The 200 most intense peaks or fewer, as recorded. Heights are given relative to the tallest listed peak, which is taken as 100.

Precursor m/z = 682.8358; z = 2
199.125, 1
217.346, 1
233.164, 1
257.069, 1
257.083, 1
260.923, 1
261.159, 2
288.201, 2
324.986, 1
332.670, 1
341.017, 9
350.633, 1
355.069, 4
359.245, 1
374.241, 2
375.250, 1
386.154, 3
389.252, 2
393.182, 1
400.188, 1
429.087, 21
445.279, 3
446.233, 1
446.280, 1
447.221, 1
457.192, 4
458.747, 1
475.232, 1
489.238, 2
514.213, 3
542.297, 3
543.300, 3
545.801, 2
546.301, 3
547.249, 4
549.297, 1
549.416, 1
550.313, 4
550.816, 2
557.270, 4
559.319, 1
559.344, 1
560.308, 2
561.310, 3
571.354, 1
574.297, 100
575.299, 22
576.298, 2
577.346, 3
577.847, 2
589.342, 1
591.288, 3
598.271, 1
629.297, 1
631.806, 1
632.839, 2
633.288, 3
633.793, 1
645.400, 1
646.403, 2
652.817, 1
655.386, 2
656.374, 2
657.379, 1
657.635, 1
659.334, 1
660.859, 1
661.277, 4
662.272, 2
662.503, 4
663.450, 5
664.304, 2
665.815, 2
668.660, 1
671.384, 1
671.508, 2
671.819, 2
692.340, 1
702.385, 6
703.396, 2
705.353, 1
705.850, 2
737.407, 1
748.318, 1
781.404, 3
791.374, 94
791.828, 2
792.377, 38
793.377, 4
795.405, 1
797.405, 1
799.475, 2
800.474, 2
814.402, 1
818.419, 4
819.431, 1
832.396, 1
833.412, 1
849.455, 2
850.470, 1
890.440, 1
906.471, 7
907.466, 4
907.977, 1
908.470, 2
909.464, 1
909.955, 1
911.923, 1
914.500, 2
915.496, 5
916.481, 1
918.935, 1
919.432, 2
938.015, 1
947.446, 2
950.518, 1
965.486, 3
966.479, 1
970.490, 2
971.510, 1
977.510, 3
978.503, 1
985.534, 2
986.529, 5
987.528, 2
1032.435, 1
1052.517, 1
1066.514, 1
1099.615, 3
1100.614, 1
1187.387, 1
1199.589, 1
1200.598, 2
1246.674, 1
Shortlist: {"FAQAGVPFFSFF": "firm, 99%"}
Elemental formula: C71H89N13O15 | Mass error: -2.2 ppm | Explained intensity: 55% | Bond coverage: 6 of 11 | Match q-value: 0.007 | Cleavage: one end was not made by the enzyme | Residues the ladder does not order: F1-G5, P7-F8
Assigned peaks: 400.188 -> y3, 475.232 -> b5, 546.301 -> a6, 547.249 -> y4, 557.270 -> b6-NH3, 574.297 -> b6, 575.299 -> b6 M+1, 576.298 -> b6 M+2, 791.374 -> y6, 792.377 -> y6 M+1, 793.377 -> y6 M+2, 818.419 -> b8, 890.440 -> y7, 965.486 -> b9, 1052.517 -> b10, 1199.589 -> b11, 1200.598 -> b11 M+1

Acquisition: Proteins were proteolysed with trypsin. Setup: LTQ Orbitrap Velos, CID.